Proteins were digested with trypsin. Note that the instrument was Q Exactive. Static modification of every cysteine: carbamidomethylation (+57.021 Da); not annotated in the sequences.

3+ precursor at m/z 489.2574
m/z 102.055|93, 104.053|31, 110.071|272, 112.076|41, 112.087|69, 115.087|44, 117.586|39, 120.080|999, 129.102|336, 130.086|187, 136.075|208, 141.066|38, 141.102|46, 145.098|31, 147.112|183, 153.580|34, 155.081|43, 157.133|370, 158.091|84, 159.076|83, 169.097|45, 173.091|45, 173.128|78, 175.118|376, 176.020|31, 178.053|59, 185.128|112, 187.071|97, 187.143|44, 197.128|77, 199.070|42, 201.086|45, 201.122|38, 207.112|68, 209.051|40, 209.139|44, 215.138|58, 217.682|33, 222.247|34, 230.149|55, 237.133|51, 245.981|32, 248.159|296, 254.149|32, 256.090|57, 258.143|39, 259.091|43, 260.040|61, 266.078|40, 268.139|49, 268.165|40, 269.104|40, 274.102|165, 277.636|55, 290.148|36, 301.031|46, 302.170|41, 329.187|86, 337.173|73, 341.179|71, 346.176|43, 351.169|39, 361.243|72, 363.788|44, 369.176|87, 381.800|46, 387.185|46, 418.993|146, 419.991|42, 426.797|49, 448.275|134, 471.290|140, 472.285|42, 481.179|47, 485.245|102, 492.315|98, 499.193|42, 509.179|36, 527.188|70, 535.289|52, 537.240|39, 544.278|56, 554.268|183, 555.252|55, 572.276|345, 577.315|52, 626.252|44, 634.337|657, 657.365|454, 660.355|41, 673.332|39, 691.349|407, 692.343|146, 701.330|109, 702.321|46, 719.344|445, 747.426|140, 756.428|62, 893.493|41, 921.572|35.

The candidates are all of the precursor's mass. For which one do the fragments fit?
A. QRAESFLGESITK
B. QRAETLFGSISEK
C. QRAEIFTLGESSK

Best fit: A

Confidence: 99%
Marked peaks:
147.112,y1 +K
248.159,y2 +T
361.243,y3 +I
448.275,y4 +S
577.315,y5 +E
634.337,y6 +G
747.426,y7 +L
485.245,b4
572.276,b5 +S
719.344,b6 +F
129.102,y1-18
130.086,y1-17
230.149,y2-18
660.355,y12-18^2
268.139,b2-17
554.268,b5-18
555.252,b5-17
277.636,b5-18^2
701.330,b6-18
702.321,b6-17
351.169,b6-18^2
544.278,a5
691.349,a6
256.090,int GES-18
274.102,int GES
302.170,int SIT
387.185,int LGES
102.055,immonium E
112.087,immonium R-17
120.080,immonium F